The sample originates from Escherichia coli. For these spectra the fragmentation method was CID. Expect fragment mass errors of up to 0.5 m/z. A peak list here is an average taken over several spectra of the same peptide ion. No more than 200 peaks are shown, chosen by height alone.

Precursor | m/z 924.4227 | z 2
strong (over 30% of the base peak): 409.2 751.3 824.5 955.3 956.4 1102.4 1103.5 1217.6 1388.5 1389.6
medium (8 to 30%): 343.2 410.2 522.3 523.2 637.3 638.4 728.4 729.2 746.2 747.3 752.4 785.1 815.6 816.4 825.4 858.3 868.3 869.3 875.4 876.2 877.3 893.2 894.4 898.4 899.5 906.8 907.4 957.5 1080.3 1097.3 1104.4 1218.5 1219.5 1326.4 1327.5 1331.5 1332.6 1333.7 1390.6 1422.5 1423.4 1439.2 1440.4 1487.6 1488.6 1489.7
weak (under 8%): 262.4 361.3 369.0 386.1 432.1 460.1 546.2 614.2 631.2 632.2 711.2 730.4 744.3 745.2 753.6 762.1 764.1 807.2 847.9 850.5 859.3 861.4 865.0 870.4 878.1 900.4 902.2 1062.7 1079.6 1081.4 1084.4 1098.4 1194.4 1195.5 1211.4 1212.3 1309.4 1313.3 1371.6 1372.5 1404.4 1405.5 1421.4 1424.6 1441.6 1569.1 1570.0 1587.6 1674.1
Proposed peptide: ISC(cam)VGNDFGFNDIFSR (confident)
Modified residues: carbamidomethylation on C3 | Monoisotopic mass: 1846.8308 Da | From protein: Phosphoheptose isomerase (gmhA, P63224) | Organism: Escherichia coli | Residues the ladder does not order: F14-R16
Ions assigned: 343.2 b3-H2O, 409.2 y3, 410.2 y3 isotope, 432.1 a4, 460.1 b4, 522.3 y4, 523.2 y4 isotope, 614.2 b6-NH3, 631.2 b6, 637.3 y5, 729.2 b7-NH3, 744.3 y13 2+, 746.2 b7, 747.3 b7 isotope, 751.3 y6, 752.4 y6 isotope, 824.5 y14 2+, 868.3 y15 2+, 876.2 b8-NH3, 877.3 b8-NH3 isotope, 893.2 b8, 898.4 y7, 899.5 y7 isotope, 955.3 y8, 956.4 y8 isotope, 1080.3 b10-NH3, 1081.4 b10-NH3 isotope, 1084.4 y9-H2O, 1097.3 b10, 1098.4 b10 isotope, 1102.4 y9, 1103.5 y9 isotope, 1194.4 b11-NH3, 1211.4 b11, 1212.3 b11 isotope, 1217.6 y10, 1218.5 y10 isotope, 1309.4 b12-NH3, 1326.4 b12, 1327.5 b12 isotope, 1331.5 y11, 1332.6 y11 isotope, 1371.6 y12-NH3, 1388.5 y12, 1389.6 y12 isotope, 1422.5 b13-NH3, 1423.4 b13-NH3 isotope, 1487.6 y13, 1488.6 y13 isotope